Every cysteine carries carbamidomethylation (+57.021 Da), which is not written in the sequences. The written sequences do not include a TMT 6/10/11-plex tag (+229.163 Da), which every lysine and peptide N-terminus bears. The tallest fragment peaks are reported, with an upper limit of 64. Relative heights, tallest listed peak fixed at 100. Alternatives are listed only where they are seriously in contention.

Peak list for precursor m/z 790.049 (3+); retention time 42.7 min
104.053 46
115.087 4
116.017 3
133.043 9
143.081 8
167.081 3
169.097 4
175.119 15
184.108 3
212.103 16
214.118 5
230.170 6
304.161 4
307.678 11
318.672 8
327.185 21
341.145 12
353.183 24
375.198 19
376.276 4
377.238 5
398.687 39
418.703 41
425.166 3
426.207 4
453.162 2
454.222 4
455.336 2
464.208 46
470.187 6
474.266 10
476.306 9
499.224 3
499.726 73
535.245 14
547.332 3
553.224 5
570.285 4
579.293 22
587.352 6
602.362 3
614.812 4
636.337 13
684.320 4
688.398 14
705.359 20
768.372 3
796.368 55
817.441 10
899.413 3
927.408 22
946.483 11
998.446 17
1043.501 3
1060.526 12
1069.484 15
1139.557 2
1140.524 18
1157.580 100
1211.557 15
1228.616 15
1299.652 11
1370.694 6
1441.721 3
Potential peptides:
#1 FVCCMAAAAPNEETLVAER (prob. 99%)
PTMs: only the fixed ones
Calculated monoisotopic mass: 2367.1224 Da
Intensity explained: 63%
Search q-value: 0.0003
Neutral mass: 2367.125 Da
Order taken from the database: none
Peaks accounted for:
- 175.119: y1
- 304.161: y2
- 375.198: y3
- 474.266: y4
- 587.352: y5
- 688.398: y6
- 817.441: y7
- 946.483: y8
- 1060.526: y9
- 1157.580: y10
- 579.293: y10 2+
- 1228.616: y11
- 614.812: y11 2+
- 1299.652: y12
- 1370.694: y13
- 1441.721: y14
- 377.238: b1
- 476.306: b2
- 636.337: b3
- 796.368: b4
- 927.408: b5
- 998.446: b6
- 1069.484: b7
- 1140.524: b8
- 1211.557: b9
- 1043.501: y9-NH3
- 570.285: y10-H2O 2+
- 768.372: a4
- 899.413: a5
- 115.087: internal-AA-CO
- 143.081: internal-AA
- 169.097: internal-AP
- 184.108: internal-PN-CO
- 212.103: internal-PN
- 214.118: internal-AAA
- 341.145: internal-PNE
- 470.187: internal-PNEE
- 684.320: internal-PNEETL
- 104.053: M immonium
- 133.043: C(cam) immonium
- 230.170: intact tag

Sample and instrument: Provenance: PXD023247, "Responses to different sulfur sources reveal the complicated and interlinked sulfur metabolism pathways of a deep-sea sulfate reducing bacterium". Source species: Oceanidesulfovibrio marinus. Sample conditions: run type: fraction series; strain: CS1; material: cells. Protein digestion was performed with trypsin. Run on Q Exactive Plus, fragmented with HCD.